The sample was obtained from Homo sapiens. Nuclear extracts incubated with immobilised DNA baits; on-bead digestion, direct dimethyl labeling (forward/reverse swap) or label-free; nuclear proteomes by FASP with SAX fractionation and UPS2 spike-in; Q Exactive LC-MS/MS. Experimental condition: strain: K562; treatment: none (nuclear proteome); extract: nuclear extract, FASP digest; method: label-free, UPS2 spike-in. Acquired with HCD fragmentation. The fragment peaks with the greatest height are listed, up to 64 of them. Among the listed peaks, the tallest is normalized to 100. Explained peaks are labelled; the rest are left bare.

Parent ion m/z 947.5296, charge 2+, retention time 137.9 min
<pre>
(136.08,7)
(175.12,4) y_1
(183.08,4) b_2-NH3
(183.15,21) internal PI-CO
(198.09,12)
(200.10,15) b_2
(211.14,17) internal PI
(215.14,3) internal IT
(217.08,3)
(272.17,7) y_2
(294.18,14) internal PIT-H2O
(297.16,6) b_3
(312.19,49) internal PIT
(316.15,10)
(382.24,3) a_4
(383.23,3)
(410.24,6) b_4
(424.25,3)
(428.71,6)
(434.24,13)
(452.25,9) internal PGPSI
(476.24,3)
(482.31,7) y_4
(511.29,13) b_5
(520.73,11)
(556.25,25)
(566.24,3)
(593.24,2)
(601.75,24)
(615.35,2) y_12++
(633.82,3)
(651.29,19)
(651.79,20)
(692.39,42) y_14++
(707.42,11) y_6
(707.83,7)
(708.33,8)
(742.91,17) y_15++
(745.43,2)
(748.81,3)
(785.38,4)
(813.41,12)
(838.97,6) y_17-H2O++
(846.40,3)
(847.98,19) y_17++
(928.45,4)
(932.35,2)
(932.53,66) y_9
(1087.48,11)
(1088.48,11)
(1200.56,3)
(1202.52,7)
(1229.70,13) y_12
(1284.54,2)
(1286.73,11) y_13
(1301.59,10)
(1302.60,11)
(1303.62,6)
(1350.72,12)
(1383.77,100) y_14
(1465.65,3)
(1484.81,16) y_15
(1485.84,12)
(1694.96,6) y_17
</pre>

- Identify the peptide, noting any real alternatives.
  AQPITPGPSIPGAPQPIPR
How sure: confident

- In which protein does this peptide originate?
  Lysine-specific histone demethylase 1A (KDM1A, O60341), residues 777 to 795.

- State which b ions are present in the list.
  b2, b3, b4 and b5.

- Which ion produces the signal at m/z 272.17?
  The peak at m/z 272.17 is the ion y_2, which here means the last 2 residues (PR), charge 1+.